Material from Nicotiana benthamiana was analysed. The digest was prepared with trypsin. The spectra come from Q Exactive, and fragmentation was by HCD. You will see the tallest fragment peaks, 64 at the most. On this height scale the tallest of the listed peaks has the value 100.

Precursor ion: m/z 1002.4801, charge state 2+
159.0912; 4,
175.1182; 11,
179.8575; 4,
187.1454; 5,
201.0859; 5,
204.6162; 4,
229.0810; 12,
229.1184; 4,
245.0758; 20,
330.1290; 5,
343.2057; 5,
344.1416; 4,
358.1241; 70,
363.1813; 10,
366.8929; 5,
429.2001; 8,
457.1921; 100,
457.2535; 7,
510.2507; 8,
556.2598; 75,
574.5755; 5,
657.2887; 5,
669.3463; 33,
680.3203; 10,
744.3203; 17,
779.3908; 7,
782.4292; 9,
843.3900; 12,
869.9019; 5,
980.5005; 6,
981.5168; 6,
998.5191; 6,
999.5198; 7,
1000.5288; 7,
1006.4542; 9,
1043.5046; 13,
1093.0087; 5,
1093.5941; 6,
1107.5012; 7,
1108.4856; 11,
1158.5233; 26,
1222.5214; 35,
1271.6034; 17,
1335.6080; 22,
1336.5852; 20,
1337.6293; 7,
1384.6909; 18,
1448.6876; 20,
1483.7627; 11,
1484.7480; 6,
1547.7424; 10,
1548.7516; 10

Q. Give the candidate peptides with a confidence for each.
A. (+42.01)-ADEVVLLDTYVSM(+15.99)FGMR [99%]

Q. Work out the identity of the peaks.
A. 175.1182: y1 +R | 363.1813: y3 +GM | 510.2507: y4 +F | 657.2887: y5 +M(+15.99) | 744.3203: y6 +S | 843.3900: y7 +V | 1006.4542: y8 +Y | 1107.5012: y9 +T | 1222.5214: y10 +D | 1335.6080: y11 +L | 1448.6876: y12 +L | 1547.7424: y13 +V | 229.0810: b2 +(+42.01)-AD | 358.1241: b3 +E | 457.1921: b4 +V | 556.2598: b5 +V | 669.3463: b6 +L | 782.4292: b7 +L | 998.5191: b9 +DT | 680.3203: y6-CH4SO | 779.3908: y7-CH4SO | 1043.5046: y9-CH4SO | 1158.5233: y10-CH4SO | 1271.6034: y11-CH4SO | 1384.6909: y12-CH4SO | 1483.7627: y13-CH4SO | 980.5005: b9-H2O | 201.0859: a2 | 330.1290: a3 | 429.2001: a4 | 229.1184: int. EV | 245.0758: int. DE | 999.5198: b9 isotope | 1000.5288: b9 2nd isotope | 1548.7516: y13 isotope

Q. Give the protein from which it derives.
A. Glutathione S-transferase (GSTU4, F8UV60), residues 2 to 18 (shared; other genes: 1).

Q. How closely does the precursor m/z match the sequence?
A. The theoretical m/z is 1002.4763, which gives an error of +3.8 ppm.

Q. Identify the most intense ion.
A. The annotation at m/z 457.1921 is b4, which stands for the first 4 residues (ADEV), charge 1+.

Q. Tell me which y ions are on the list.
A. y1, y3, y4, y5, y6, y7, y8, y9, y10, y11, y12 and y13.